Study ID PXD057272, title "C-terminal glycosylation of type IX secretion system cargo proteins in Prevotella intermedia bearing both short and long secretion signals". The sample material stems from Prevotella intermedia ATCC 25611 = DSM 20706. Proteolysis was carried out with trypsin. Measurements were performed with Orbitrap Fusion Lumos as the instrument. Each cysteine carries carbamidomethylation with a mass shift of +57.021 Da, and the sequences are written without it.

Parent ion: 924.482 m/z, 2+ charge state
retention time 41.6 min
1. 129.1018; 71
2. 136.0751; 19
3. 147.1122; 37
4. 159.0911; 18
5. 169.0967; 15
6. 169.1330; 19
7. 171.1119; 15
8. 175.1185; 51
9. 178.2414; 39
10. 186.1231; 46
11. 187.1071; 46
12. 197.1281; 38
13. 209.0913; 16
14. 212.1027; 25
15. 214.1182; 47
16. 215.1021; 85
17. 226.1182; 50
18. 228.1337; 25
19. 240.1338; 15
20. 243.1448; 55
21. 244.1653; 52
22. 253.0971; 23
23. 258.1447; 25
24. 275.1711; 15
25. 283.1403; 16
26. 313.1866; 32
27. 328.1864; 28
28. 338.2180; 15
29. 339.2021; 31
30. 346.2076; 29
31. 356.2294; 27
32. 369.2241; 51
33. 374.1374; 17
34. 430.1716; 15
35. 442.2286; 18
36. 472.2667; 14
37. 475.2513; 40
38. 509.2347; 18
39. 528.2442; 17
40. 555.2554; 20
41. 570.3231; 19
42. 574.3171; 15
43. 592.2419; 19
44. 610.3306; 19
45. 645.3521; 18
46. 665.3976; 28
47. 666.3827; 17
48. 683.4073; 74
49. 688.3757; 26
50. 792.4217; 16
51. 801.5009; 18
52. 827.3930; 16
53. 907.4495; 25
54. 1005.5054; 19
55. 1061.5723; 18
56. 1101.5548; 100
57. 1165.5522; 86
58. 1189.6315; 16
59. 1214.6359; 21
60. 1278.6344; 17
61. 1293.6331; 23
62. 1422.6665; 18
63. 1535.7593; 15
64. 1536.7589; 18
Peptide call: DVLNKLPM[+15.9949]EFAVEAQK [0.99]
Molecular formula: C82H134N20O26S; Calculated mass: 1846.9499 Da; Bond coverage: 12 of 15; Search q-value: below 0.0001; Precursor neutral mass: 1846.949 Da
Ions assigned: 129.1018 (y1-H2O) | 147.1122 (y1) | 187.1071 (a2) | 215.1021 (b2) | 258.1447 (y2-NH3) | 275.1711 (y2) | 328.1864 (b3) | 346.2076 (y3) | 356.2294 (internal LNK) | 374.1374 (internal PM[+15.9949]E) | 442.2286 (b4) | 475.2513 (y4) | 570.3231 (b5) | 574.3171 (y5) | 592.2419 (internal PM[+15.9949]EFA) | 645.3521 (y6) | 665.3976 (b6-H2O) | 666.3827 (b6-NH3) | 683.4073 (b6) | 792.4217 (y7) | 1101.5548 (y10-CH4SO) | 1165.5522 (y10) | 1214.6359 (y11-CH4SO) | 1278.6344 (y11)